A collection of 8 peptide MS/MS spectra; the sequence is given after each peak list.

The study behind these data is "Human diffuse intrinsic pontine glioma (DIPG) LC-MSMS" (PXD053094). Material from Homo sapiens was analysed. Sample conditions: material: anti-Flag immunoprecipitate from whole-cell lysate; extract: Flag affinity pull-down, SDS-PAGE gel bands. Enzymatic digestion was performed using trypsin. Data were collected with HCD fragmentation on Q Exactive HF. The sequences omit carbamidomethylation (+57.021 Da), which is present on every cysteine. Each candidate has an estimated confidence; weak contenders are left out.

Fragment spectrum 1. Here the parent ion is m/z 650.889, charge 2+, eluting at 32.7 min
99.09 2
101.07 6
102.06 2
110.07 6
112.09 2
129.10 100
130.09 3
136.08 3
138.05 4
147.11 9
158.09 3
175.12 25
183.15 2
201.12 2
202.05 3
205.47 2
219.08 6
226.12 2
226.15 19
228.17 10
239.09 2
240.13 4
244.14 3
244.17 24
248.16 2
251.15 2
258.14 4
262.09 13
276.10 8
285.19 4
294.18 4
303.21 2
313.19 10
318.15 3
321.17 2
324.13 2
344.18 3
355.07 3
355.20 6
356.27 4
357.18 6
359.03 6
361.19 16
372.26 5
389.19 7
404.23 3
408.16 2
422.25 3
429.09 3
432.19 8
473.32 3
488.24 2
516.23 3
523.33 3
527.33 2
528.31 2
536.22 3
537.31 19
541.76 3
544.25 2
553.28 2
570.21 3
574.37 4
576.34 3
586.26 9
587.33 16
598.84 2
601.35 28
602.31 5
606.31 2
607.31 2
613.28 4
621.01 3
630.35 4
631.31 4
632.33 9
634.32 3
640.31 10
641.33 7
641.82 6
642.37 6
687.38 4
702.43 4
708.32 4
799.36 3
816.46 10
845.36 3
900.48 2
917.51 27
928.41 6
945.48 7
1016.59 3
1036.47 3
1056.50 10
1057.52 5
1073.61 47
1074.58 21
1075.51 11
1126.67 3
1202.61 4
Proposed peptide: VKGVTNQTGLKR
Estimated confidence: firm
Calculated mass: 1299.7623 Da | Matched intensity: 31% | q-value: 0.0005
Matched peaks: 175.12 (y1); 303.21 (y2); 473.32 (y4); 574.37 (y5); 702.43 (y6); 816.46 (y7); 917.51 (y8); 1016.59 (y9); 1073.61 (y10); 537.31 (y10²⁺); 601.35 (y11²⁺); 228.17 (b2); 285.19 (b3); 1126.67 (b11); 158.09 (y1-NH3); 900.48 (y8-NH3); 528.31 (y10-H2O²⁺); 355.20 (b7-H2O²⁺); 642.37 (p-NH3²⁺); 240.13 (int GVT-H2O); 258.14 (int GVT); 101.07 (immonium Q); 112.09 (immonium R-NH3)

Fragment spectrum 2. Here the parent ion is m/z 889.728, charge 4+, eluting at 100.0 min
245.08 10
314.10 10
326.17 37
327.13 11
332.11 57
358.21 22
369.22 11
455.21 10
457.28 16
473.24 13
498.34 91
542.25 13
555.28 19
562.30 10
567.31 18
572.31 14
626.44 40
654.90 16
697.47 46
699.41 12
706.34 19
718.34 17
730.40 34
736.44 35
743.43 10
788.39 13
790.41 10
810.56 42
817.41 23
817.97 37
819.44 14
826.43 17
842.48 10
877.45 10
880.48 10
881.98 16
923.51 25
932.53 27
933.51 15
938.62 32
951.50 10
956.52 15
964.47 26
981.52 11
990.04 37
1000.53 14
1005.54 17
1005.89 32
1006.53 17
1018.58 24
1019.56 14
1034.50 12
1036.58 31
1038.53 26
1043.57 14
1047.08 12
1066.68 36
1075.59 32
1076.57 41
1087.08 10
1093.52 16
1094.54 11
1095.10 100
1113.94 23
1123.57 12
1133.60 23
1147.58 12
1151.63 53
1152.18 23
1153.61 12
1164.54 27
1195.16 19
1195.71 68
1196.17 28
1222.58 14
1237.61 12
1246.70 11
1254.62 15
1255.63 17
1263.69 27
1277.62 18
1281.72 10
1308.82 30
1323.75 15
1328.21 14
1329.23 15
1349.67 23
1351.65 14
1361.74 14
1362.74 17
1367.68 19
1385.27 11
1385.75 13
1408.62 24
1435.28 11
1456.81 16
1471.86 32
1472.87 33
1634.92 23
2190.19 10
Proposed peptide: SEDPLFVLEHSLPIDTQYYLEQQLAKPLLR
Estimated confidence: firm
Calculated mass: 3554.8661 Da | Matched intensity: 61% | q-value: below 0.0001
Matched peaks: 498.34 (y4); 626.44 (y5); 697.47 (y6); 810.56 (y7); 938.62 (y8); 1066.68 (y9); 1195.71 (y10); 1308.82 (y11); 654.90 (y11²⁺); 1471.86 (y12); 736.44 (y12²⁺); 1634.92 (y13); 817.97 (y13²⁺); 881.98 (y14²⁺); 932.53 (y15²⁺); 990.04 (y16²⁺); 1095.10 (y18²⁺); 730.40 (y18³⁺); 1151.63 (y19²⁺); 1195.16 (y20²⁺); 1263.69 (y21²⁺); 1328.21 (y22²⁺); 923.51 (y23³⁺); 956.52 (y24³⁺); 1005.54 (y25³⁺); 1075.59 (y27³⁺); 1113.94 (y28³⁺); 332.11 (b3); 542.25 (b5); 788.39 (b7); 1254.62 (b11); 1367.68 (b12); 981.52 (y16-NH3²⁺); 314.10 (b3-H2O); 1349.67 (b12-H2O); 1034.50 (b18-NH3²⁺); 245.08 (int ED); 326.17 (int DPL); 327.13 (int YY); 358.21 (int PLF); 455.21 (int EDPL); 457.28 (int PLFV); 473.24 (int DPLF); 555.28 (int PIDTQ); 699.41 (int PLFVLE); 718.34 (int PIDTQY); 1255.63 (b11+i); 1472.87 (y12+i)

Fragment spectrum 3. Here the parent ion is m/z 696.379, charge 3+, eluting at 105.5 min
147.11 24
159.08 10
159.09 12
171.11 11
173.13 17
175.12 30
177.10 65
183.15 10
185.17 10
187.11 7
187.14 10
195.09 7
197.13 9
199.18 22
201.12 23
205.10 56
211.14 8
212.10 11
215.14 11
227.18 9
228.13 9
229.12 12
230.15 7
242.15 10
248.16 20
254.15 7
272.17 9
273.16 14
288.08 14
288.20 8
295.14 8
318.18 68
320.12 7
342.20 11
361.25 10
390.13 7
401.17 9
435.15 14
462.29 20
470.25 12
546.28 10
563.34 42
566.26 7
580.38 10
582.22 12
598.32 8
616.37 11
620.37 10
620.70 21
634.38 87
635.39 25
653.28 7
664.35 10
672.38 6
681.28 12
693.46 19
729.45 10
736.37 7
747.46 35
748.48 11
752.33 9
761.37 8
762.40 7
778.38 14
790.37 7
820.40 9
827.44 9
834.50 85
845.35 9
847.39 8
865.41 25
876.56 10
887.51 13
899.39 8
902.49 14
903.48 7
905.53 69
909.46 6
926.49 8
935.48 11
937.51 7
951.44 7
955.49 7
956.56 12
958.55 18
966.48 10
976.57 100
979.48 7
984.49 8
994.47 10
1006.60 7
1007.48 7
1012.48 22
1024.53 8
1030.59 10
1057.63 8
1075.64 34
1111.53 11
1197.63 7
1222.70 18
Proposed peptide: GFLLDGDFFVAASLATTLTK
Estimated confidence: firm
Calculated mass: 2086.0987 Da | Matched intensity: 64% | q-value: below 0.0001
Matched peaks: 147.11 (y1); 248.16 (y2); 361.25 (y3); 462.29 (y4); 563.34 (y5); 634.38 (y6); 747.46 (y7); 834.50 (y8); 905.53 (y9); 976.57 (y10); 1075.64 (y11); 1222.70 (y12); 205.10 (b2); 318.18 (b3); 865.41 (b8); 1012.48 (b9); 230.15 (y2-H2O); 616.37 (y6-H2O); 729.45 (y7-H2O); 958.55 (y10-H2O); 1057.63 (y11-H2O); 847.39 (b8-H2O); 994.47 (b9-H2O); 177.10 (a2); 159.08 (int AS); 171.11 (int VA); 173.13 (int SL-CO); 187.14 (int TL-CO); 197.13 (int TL-H2O); 199.18 (int LL-CO); 201.12 (int SL); 215.14 (int TL); 227.18 (int LL); 229.12 (int LD); 242.15 (int VAA); 288.08 (int DGD); 295.14 (int FF); 320.12 (int GDF); 342.20 (int LLD); 401.17 (int LDGD); 435.15 (int DGDF)

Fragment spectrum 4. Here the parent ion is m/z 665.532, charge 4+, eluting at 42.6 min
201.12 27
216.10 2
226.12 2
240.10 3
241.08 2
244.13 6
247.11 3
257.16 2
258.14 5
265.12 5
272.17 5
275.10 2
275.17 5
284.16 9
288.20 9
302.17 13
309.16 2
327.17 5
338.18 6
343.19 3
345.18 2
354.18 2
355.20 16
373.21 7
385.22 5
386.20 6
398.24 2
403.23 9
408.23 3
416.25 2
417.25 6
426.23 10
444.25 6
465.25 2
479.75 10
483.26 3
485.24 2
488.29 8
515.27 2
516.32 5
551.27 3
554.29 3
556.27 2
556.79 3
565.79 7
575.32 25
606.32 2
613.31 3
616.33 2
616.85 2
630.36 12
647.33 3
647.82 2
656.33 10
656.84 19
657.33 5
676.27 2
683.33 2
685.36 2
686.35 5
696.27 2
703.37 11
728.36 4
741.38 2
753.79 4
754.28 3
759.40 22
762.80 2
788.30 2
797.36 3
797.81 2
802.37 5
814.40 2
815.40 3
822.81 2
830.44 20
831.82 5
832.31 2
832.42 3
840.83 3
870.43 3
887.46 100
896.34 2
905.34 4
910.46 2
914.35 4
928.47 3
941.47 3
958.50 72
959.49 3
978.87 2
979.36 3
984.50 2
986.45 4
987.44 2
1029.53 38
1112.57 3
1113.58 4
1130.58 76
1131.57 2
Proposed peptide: EYGSQEGKHDYDDSSEEQSAEIR
Estimated confidence: good
Calculated mass: 2658.0954 Da | Matched intensity: 14% | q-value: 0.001
Matched peaks: 288.20 (y2); 417.25 (y3); 488.29 (y4); 575.32 (y5); 703.37 (y6); 832.42 (y7); 762.80 (b13²⁺); 914.35 (b16²⁺); 978.87 (b17²⁺); 685.36 (y6-H2O); 686.35 (y6-NH3); 343.19 (y6-H2O²⁺); 814.40 (y7-H2O); 275.10 (b2-H2O); 696.27 (b12-H2O²⁺); 753.79 (b13-H2O²⁺); 754.28 (b13-NH3²⁺); 797.81 (b14-NH3²⁺); 840.83 (b15-H2O²⁺); 905.34 (b16-H2O²⁺); 265.12 (a2); 979.36 (b17²⁺+i)

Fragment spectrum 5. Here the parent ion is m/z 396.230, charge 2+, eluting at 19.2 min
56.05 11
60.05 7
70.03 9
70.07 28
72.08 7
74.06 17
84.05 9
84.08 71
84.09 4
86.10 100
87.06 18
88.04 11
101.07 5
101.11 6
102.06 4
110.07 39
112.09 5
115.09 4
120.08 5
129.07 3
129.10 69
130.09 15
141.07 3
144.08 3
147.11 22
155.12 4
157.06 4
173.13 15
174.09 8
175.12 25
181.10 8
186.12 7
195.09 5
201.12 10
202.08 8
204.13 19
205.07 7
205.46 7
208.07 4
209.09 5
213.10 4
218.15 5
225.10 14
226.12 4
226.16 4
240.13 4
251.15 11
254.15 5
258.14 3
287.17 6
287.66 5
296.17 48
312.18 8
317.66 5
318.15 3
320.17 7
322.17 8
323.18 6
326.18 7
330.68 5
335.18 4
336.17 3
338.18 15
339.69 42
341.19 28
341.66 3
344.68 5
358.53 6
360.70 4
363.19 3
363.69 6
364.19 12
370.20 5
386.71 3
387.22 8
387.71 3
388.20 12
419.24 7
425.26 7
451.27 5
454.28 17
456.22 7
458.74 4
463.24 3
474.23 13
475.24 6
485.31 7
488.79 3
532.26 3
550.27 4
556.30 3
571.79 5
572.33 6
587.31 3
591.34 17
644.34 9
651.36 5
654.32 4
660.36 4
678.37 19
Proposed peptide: LSHLHGK
Estimated confidence: firm
Calculated mass: 790.4450 Da | Matched intensity: 59% | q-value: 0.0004
Matched peaks: 147.11 (y1); 204.13 (y2); 341.19 (y3); 454.28 (y4); 591.34 (y5); 296.17 (y5²⁺); 678.37 (y6); 339.69 (y6²⁺); 201.12 (b2); 338.18 (b3); 451.27 (b4); 129.10 (y1-H2O); 130.09 (y1-NH3); 186.12 (y2-H2O); 323.18 (y3-H2O); 287.66 (y5-NH3²⁺); 660.36 (y6-H2O); 330.68 (y6-H2O²⁺); 320.17 (b3-H2O); 173.13 (a2); 387.22 (p-H2O²⁺); 195.09 (int HG); 225.10 (int SH); 251.15 (int HL); 475.24 (int SHLH); 60.05 (immonium S); 84.08 (immonium K-NH3); 86.10 (immonium L/I); 101.11 (immonium K); 110.07 (immonium H)

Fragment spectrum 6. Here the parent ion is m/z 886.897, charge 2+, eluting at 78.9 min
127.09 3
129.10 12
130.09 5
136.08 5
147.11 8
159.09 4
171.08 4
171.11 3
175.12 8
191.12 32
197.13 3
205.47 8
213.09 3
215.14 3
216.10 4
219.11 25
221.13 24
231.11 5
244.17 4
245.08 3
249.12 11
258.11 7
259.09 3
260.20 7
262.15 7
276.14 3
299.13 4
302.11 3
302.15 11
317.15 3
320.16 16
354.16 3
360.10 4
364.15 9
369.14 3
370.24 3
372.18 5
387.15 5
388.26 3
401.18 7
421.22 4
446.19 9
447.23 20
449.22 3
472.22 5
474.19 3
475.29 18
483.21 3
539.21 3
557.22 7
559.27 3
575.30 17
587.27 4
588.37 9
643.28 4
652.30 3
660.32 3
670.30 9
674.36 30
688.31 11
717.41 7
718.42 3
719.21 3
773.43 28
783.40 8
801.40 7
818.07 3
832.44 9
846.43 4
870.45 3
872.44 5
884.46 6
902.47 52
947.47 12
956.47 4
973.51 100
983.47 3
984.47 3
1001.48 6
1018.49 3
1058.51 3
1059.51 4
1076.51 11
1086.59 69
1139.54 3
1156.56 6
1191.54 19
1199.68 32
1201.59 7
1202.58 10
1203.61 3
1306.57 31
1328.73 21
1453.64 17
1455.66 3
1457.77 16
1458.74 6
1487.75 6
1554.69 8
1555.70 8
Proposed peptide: AFTFDDEDDELSQLK
Estimated confidence: firm
Calculated mass: 1771.7788 Da | Matched intensity: 30% | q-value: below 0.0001
Matched peaks: 147.11 (y1); 260.20 (y2); 388.26 (y3); 475.29 (y4); 588.37 (y5); 717.41 (y6); 832.44 (y7); 947.47 (y8); 1076.51 (y9); 1191.54 (y10); 1306.57 (y11); 1453.64 (y12); 1554.69 (y13); 219.11 (b2); 320.16 (b3); 129.10 (y1-H2O); 130.09 (y1-NH3); 370.24 (y3-H2O); 1058.51 (y9-H2O); 587.27 (y10-H2O²⁺); 302.15 (b3-H2O); 449.22 (b4-H2O); 191.12 (a2); 360.10 (int DDE); 364.15 (int TFD); 1059.51 (y9-H2O+i); 1555.70 (y13+i)

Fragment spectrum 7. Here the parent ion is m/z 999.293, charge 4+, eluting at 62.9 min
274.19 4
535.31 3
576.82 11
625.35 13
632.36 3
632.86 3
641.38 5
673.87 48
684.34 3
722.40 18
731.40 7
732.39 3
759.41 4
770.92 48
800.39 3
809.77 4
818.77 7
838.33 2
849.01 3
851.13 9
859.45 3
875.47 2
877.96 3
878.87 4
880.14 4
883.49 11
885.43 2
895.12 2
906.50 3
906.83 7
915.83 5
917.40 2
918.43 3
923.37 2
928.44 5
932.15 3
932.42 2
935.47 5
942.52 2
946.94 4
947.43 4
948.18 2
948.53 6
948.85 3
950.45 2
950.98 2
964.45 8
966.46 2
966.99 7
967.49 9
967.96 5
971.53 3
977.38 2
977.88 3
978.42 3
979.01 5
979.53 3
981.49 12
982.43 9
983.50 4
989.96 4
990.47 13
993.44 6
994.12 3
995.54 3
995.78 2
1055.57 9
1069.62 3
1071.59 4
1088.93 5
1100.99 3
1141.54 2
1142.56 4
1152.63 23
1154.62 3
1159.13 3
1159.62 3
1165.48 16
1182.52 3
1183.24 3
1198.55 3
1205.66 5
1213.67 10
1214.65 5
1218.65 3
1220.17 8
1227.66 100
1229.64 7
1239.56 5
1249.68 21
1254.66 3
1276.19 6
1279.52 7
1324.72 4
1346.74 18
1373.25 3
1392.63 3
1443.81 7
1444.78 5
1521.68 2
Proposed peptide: GLLVDRPSETKTEEQGIPRPLHPPPPPPVQPPQHPR
Estimated confidence: good
Calculated mass: 3993.1337 Da | Matched intensity: 57% | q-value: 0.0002
Matched peaks: 731.40 (y6); 859.45 (y7); 1055.57 (y9); 1152.63 (y10); 576.82 (y10²⁺); 1249.68 (y11); 625.35 (y11²⁺); 1346.74 (y12); 673.87 (y12²⁺); 1443.81 (y13); 722.40 (y13²⁺); 770.92 (y14²⁺); 1220.17 (y22²⁺); 1159.13 (b21²⁺); 1227.66 (b22²⁺); 818.77 (b22³⁺); 1276.19 (b23²⁺); 851.13 (b23³⁺); 1324.72 (b24²⁺); 883.49 (b24³⁺); 1373.25 (b25²⁺); 915.83 (b25³⁺); 948.18 (b26³⁺); 966.99 (b18-H2O²⁺); 967.49 (b18-NH3²⁺); 1218.65 (b22-H2O²⁺)

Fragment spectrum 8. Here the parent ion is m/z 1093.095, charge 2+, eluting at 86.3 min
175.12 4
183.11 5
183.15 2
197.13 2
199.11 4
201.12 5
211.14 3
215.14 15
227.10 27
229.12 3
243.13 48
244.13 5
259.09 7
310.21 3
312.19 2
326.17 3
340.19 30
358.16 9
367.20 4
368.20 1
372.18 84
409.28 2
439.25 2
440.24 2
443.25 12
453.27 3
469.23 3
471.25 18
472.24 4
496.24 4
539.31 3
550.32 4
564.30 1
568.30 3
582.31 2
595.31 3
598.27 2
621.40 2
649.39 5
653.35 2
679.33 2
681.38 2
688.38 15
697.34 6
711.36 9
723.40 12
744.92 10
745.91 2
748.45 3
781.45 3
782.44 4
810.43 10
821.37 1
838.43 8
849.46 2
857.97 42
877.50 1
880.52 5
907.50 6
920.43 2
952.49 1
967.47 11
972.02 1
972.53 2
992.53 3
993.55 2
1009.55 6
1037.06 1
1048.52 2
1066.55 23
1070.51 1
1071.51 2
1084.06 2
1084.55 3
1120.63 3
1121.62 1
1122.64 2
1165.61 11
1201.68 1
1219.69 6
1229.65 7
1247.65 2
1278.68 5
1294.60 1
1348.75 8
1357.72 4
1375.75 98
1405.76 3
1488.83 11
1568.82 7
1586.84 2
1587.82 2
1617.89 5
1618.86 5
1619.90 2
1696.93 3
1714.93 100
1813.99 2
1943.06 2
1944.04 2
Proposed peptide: IEEVPELPLVVEDKVEGYK
Estimated confidence: firm
Calculated mass: 2184.1566 Da | Matched intensity: 81% | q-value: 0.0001
Matched peaks: 367.20 (y3); 496.24 (y4); 595.31 (y5); 723.40 (y6); 838.43 (y7); 967.47 (y8); 1066.55 (y9); 1165.61 (y10); 1375.75 (y12); 688.38 (y12²⁺); 1488.83 (y13); 744.92 (y13²⁺); 1617.89 (y14); 1714.93 (y15); 857.97 (y15²⁺); 1813.99 (y16); 907.50 (y16²⁺); 1943.06 (y17); 972.02 (y17²⁺); 243.13 (b2); 372.18 (b3); 471.25 (b4); 568.30 (b5); 697.34 (b6); 810.43 (b7); 1696.93 (y15-H2O); 849.46 (y15-NH3²⁺); 679.33 (b6-H2O); 215.14 (a2); 443.25 (a4); 183.15 (int LP-CO); 197.13 (int VP); 199.11 (int PE-CO); 201.12 (int EV-CO); 211.14 (int LP); 227.10 (int PE); 229.12 (int EV); 259.09 (int EE); 310.21 (int PLV); 326.17 (int EVP); 340.19 (int PEL); 358.16 (int EEV); 409.28 (int PLVV); 439.25 (int VPEL); 453.27 (int ELPL); 472.24 (int VEDK); 649.39 (int PELPLV); 972.53 (y17²⁺+i)